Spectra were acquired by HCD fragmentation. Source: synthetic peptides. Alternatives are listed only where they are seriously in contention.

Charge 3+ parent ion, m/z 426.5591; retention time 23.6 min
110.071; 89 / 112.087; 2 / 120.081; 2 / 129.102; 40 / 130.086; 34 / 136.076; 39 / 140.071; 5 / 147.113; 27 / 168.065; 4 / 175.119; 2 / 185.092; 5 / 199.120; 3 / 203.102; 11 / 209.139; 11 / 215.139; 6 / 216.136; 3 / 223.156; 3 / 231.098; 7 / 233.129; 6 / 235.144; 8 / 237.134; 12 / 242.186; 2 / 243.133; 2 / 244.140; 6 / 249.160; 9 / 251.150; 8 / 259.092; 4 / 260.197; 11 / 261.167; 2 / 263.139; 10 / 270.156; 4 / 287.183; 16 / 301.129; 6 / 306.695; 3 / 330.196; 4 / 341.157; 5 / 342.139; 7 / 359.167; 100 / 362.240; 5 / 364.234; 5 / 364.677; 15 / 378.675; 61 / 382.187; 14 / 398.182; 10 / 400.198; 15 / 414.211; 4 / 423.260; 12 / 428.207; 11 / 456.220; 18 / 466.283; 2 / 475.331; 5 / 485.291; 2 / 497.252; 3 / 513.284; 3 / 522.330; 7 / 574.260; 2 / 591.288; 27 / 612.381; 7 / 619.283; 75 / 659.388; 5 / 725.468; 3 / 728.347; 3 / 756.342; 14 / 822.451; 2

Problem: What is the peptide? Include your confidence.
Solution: RSDPYHVYIK (confidence 0.99)

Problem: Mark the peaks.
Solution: imm H = 110.071, imm R-NH3 = 112.087, y1-H2O = 129.102, y1-NH3 = 130.086, imm Y = 136.076, y1 = 147.113, int. HV-CO = 209.139, int. VY-CO = 235.144, int. HV = 237.134, y2-H2O = 242.186, b2 = 244.140, y2 = 260.197, int. VY = 263.139, int. YH = 301.129, y5²⁺ = 330.196, b3-H2O = 341.157, b3-NH3 = 342.139, b3 = 359.167, b6²⁺ = 378.675, int. PYH = 398.182, int. YHV = 400.198, y3 = 423.260, b7²⁺ = 428.207, b4 = 456.220, int. PYHV = 497.252, int. HVYI = 513.284, y4 = 522.330, a5 = 591.288, b5 = 619.283, y5 = 659.388, a6 = 728.347, b6 = 756.342, y6 = 822.451

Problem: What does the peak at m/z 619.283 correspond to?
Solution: m/z 619.283 = b5; the first 5 residues (RSDPY), charge 1+.

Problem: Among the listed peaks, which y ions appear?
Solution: y1, y2, y3, y4, y5 and y6.